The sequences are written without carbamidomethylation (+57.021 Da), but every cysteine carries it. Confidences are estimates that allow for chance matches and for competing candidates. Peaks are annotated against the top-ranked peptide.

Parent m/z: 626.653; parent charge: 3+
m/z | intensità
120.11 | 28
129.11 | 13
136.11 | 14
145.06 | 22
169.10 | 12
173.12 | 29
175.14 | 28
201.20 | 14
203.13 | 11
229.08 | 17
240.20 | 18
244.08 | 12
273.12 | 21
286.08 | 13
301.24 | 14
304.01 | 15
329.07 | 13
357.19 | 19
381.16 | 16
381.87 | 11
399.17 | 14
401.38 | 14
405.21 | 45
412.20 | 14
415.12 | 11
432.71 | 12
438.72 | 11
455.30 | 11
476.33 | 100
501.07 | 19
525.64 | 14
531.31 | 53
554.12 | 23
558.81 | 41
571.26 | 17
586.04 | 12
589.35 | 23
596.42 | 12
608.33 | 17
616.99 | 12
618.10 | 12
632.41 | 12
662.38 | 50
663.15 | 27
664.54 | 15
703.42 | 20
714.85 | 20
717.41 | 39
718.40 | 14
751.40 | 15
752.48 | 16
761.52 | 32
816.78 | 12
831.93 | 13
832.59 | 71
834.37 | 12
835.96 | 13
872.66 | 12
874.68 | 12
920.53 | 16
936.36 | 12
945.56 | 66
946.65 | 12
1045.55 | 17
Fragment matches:
ion	m/z
y1	175.14
y3	405.21
y3^2	203.13
y4	476.33
y5	589.35
y6	717.41
y7	832.59
y8	945.56
b2	173.12
b5	412.20
b7	703.42
b8	834.37
a2	145.06
imm. Y	136.11
y6+i	718.40
y8+i	946.65
Assignment: TAPAAYQMVLDQLATER
How sure: near certain
Modifications: none
Formula: C81H132N22O27S
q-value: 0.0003
Neutral mass: 1876.937 Da

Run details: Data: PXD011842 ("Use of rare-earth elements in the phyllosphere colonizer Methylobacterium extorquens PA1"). Sample origin: Methylorubrum extorquens PA1. Proteins were subjected to digestion with trypsin. How were the spectra acquired? On Orbitrap Fusion, using HCD. Expect fragment mass errors of up to 0.5 m/z.